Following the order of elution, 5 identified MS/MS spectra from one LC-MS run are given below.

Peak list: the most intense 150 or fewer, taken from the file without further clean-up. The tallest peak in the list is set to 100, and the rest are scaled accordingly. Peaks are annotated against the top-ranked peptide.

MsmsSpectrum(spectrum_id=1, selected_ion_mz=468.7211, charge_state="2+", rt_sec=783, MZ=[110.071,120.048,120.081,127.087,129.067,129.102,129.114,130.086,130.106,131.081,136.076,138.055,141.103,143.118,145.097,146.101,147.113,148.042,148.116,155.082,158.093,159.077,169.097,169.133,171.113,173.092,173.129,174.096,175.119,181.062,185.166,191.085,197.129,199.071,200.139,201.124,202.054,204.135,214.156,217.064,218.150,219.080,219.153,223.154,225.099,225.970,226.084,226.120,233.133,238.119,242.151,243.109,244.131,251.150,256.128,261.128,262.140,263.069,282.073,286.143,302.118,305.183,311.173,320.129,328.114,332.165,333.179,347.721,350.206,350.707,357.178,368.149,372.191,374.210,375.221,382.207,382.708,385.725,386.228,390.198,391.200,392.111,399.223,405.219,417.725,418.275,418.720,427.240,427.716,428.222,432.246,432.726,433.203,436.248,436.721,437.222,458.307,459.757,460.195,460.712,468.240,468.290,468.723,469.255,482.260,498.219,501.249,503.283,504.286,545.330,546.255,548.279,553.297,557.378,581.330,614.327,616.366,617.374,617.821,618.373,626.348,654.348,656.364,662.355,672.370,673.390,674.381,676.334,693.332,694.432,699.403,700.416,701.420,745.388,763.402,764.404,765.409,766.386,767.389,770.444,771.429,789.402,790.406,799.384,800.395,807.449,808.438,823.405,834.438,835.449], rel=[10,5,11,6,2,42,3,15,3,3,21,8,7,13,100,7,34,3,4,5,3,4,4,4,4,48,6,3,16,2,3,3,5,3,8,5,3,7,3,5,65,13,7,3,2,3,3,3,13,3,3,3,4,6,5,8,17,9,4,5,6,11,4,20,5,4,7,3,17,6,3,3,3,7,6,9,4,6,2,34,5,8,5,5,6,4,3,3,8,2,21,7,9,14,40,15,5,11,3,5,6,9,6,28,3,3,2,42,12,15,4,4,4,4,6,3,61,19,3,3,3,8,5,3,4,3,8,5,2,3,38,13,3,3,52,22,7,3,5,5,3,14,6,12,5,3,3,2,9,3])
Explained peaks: y1 = 147.113, y2 = 262.140, y3 = 375.221, y4 = 432.246, y5 = 545.330, y6 = 674.381, y7 = 789.402, b2 = 263.069, b3 = 392.111, y1-H2O = 129.102, y1-NH3 = 130.086, y2-H2O = 244.131, y6-H2O = 656.364, b2-CH4SO = 199.071, b3-CH4SO = 328.114, b5-CH4SO = 498.219, a1 = 120.048, precursor-CH4SO^2 = 436.721, precursor^2 = 468.723, y1-H2O iso1 = 130.106, y1 iso1 = 148.116, precursor-CH4SO^2 iso1 = 437.222, y7 iso1 = 790.406
Likeliest peptide: M(ox)DELGIDK - 0.90
Cleavages seen: 7 of 7

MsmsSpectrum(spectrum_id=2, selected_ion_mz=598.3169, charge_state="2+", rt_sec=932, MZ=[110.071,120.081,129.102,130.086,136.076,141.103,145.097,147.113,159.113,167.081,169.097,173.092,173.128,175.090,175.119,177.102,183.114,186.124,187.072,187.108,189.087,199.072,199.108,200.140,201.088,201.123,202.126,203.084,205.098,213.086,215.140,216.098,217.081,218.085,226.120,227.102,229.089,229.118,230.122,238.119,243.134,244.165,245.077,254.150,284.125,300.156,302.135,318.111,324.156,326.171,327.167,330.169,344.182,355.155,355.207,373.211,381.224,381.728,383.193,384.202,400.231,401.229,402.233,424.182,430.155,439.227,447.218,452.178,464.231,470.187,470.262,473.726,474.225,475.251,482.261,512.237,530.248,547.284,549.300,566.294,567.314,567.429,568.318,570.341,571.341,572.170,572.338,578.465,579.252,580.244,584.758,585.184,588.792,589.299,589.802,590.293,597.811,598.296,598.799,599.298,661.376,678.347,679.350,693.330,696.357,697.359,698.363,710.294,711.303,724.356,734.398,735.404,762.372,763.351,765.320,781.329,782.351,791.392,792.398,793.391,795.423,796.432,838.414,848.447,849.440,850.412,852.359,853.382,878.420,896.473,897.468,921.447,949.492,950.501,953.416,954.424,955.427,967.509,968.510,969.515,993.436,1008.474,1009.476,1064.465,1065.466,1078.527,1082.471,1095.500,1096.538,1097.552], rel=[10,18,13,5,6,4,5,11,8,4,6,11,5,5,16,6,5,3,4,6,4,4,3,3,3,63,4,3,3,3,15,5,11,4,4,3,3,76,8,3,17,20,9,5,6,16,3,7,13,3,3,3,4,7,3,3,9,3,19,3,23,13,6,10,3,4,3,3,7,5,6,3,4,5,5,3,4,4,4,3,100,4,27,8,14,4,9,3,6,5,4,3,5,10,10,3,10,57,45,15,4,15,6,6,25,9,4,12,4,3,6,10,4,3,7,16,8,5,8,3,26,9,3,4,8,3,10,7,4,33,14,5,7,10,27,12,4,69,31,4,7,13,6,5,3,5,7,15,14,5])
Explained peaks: y1 = 147.113, y2 = 244.165, y3 = 373.211, y4 = 470.262, y5 = 567.314, y6 = 696.357, y7 = 795.423, y8 = 896.473, y9 = 967.509, b2 = 229.118, b3 = 300.156, y1-H2O = 129.102, y1-NH3 = 130.086, y5-H2O = 549.300, y6-H2O = 678.347, y9-H2O = 949.492, y9-H2O^2 = 475.251, b4-H2O = 383.193, b5-H2O = 482.261, a2 = 201.123, internal AT-CO = 145.097, internal AT = 173.092, internal EP-CO = 199.108, internal EA = 201.088, internal EP = 227.102, internal EAT-H2O = 284.125, internal EAT = 302.135, internal EPP = 324.156, internal VEP = 326.171, a2 iso1 = 202.126, b2 iso1 = 230.122, y5 iso1 = 568.318, y6-H2O iso1 = 679.350, y6 iso1 = 697.359, y6 iso2 = 698.363, y7 iso1 = 796.432, y9 iso1 = 968.510, y9 iso2 = 969.515
Likeliest peptide: VEATVEPPEPK - 0.99
Cleavages seen: 9 of 10

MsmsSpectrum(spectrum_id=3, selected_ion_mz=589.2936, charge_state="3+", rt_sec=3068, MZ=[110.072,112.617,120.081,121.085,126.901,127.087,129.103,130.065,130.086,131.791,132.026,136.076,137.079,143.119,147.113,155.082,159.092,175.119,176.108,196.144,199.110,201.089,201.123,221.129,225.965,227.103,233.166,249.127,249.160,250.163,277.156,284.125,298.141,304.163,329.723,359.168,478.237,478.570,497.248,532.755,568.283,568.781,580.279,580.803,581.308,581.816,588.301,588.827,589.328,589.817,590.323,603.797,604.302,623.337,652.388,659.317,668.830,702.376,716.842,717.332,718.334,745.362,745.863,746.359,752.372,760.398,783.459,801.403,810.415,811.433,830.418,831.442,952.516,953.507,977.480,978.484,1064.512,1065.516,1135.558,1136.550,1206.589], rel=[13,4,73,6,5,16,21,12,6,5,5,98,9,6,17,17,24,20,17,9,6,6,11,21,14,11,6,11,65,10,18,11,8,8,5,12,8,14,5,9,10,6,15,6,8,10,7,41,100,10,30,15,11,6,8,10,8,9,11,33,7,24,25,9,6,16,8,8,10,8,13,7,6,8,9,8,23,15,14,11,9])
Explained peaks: y1 = 175.119, y2 = 304.163, y4 = 580.279, y5 = 717.332, y5^2 = 359.168, y6 = 830.418, y7 = 977.480, y8 = 1064.512, y8^2 = 532.755, y9 = 1135.558, y9^2 = 568.283, y10 = 1206.589, y10^2 = 603.797, y12^2 = 716.842, y12^3 = 478.237, y13^2 = 745.362, b2 = 277.156, y11-H2O^2 = 659.317, a2 = 249.160, internal GP-CO = 127.087, internal GP = 155.082, internal EA = 201.089, internal PE = 227.103, internal GPE = 284.125, internal PEA = 298.141, immonium H = 110.072, immonium F = 120.081, immonium Y = 136.076, immonium F iso1 = 121.085, immonium Y iso1 = 137.079, a2 iso1 = 250.163, y12^3 iso1 = 478.570, y9^2 iso1 = 568.781, y10^2 iso1 = 604.302, y5 iso1 = 718.334, y13^2 iso1 = 745.863, y13^2 iso2 = 746.359, y7 iso1 = 978.484, y8 iso1 = 1065.516
Likeliest peptide: YLGPEAASFIHFEER - 0.90
Cleavages seen: 11 of 14

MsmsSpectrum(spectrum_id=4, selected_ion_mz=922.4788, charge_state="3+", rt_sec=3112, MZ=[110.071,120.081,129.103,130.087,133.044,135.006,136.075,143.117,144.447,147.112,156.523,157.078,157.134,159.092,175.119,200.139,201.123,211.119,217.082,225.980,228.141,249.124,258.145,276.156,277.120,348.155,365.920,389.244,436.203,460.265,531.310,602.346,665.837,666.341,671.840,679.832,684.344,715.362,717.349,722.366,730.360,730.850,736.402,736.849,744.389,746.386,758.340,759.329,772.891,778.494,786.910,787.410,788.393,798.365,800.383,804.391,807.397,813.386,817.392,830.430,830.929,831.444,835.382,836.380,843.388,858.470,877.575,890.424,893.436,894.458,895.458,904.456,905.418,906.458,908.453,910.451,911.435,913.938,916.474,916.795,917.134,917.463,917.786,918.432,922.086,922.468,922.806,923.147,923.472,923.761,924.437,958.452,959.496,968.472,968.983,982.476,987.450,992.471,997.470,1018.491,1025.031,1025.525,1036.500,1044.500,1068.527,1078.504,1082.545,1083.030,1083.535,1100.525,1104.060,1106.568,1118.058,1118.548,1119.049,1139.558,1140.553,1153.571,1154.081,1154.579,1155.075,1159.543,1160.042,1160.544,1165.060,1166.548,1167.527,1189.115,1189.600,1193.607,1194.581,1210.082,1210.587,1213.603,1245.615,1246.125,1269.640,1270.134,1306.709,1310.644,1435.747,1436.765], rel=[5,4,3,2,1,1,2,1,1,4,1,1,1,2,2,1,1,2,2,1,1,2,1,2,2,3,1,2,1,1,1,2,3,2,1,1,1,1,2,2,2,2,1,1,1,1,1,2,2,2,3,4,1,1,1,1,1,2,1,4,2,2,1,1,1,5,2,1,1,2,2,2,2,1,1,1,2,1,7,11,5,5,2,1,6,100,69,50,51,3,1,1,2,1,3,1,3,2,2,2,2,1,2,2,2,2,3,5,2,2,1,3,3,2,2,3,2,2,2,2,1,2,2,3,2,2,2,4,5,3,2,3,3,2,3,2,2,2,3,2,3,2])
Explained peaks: y1 = 147.112, y2 = 276.156, y3 = 389.244, y5 = 531.310, y6 = 602.346, y9 = 959.496, y10 = 1106.568, y11 = 1193.607, y12^2 = 665.837, y13^2 = 730.360, y20^2 = 1100.525, y23^2 = 1269.640, b2 = 228.141, b7 = 778.494, b8 = 877.575, b12 = 1306.709, b13 = 1435.747, b14^2 = 786.910, b15^2 = 830.430, b17^2 = 968.472, b18^2 = 1025.031, b19^2 = 1082.545, b20^2 = 1118.058, b21^2 = 1153.571, b22^2 = 1189.115, b23^2 = 1245.615, y1-H2O = 129.103, y1-NH3 = 130.087, y2-H2O = 258.145, y15-H2O^2 = 843.388, b2-NH3 = 211.119, b16-NH3^2 = 895.458, precursor-H2O^3 = 916.474, precursor-NH3^3 = 916.795, internal FE-CO = 249.124, internal FE = 277.120, immonium H = 110.071, immonium F = 120.081, y12^2 iso1 = 666.341, b14^2 iso1 = 787.410, b15^2 iso1 = 830.929, precursor-NH3^3 iso1 = 917.134, precursor-NH3^3 iso2 = 917.463, b18^2 iso1 = 1025.525, b21^2 iso1 = 1154.081, b21^2 iso2 = 1154.579, b21^2 iso3 = 1155.075, b23^2 iso1 = 1246.125, y23^2 iso1 = 1270.134
Likeliest peptide: ARPIQIVVANEDEHSFELDAAALEK - 0.99
Cleavages seen: 17 of 24

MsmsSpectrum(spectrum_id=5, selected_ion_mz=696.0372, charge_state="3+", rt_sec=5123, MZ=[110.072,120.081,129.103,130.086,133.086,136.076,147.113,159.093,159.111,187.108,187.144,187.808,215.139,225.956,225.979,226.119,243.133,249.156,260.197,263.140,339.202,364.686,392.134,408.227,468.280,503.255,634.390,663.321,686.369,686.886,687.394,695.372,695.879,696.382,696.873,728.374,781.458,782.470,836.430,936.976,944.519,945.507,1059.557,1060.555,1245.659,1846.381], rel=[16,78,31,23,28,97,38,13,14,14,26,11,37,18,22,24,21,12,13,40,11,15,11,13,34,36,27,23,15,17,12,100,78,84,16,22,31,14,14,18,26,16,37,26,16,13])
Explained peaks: y1 = 147.113, y2 = 260.197, y3^2 = 187.144, y5 = 634.390, y6 = 781.458, y7 = 944.519, y8 = 1059.557, y10 = 1245.659, b2 = 243.133, b4 = 503.255, b6 = 728.374, y1-H2O = 129.103, y1-NH3 = 130.086, a2 = 215.139, internal SV = 187.108, internal PQ = 226.119, internal PQL = 339.202, immonium F = 120.081, immonium Y = 136.076, y8 iso1 = 1060.555
Likeliest peptide: IEIM(ox)PQLSVDYFFNIIK - 0.99
Cleavages seen: 11 of 16

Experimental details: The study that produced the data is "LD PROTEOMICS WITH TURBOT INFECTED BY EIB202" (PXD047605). The sample is from Scophthalmus maximus. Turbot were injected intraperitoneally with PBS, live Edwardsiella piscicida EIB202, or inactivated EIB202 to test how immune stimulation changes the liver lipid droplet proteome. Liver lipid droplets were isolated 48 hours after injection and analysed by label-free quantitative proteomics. Recorded for this sample: material: liver lipid droplets; time: 48 hours post-injection; treatment: PBS injection (control). The digesting enzyme was trypsin. The instrument in this experiment was Q Exactive HF; ions were fragmented by HCD.